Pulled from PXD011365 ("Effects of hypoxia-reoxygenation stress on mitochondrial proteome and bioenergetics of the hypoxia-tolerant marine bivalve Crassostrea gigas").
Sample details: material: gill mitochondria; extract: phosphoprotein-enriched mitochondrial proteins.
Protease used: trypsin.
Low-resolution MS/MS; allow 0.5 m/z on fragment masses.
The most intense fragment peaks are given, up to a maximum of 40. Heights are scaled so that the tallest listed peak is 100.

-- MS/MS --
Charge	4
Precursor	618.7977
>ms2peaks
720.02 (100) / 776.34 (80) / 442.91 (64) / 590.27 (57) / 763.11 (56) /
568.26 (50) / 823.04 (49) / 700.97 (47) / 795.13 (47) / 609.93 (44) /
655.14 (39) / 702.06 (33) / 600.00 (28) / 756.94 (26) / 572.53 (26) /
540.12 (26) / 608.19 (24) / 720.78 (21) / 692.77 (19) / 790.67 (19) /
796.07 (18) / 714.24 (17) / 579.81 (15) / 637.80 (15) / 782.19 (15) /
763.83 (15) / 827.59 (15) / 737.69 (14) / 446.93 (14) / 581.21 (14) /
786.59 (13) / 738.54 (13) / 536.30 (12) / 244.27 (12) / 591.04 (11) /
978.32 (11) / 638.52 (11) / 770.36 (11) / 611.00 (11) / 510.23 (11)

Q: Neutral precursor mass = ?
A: The value is 2471.162 Da, the product of (m/z − 1.00728) and 4.

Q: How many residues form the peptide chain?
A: The peptide is 23 residues long.

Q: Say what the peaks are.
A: y7^2+ at 442.91, y11^2+ at 600.00, y15^2+ at 790.67, y16^3+ +R at 579.81, y18^3+ +II at 655.14, y19^3+ +H at 700.97, y20^3+ +G at 720.02, y21^3+ +E at 763.11, b5 at 510.23, b8^2+ +IIR at 446.93, b12^2+ at 637.80, b16^2+ at 795.13, b22^3+ at 776.34, y13^2+ or b14-H2O^2+ at 692.77, b15^2+ or b21^3+ at 737.69

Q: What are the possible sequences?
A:
#1 DAEGHIIRPVADAGADSYDRTDK 0.99

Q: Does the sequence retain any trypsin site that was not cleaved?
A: 1 missed: after R20.

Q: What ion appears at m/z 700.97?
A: m/z 700.97 is assigned as y19^3+, that is, the last 19 residues (HIIRPVADAGADSYDRTDK), charge 3+.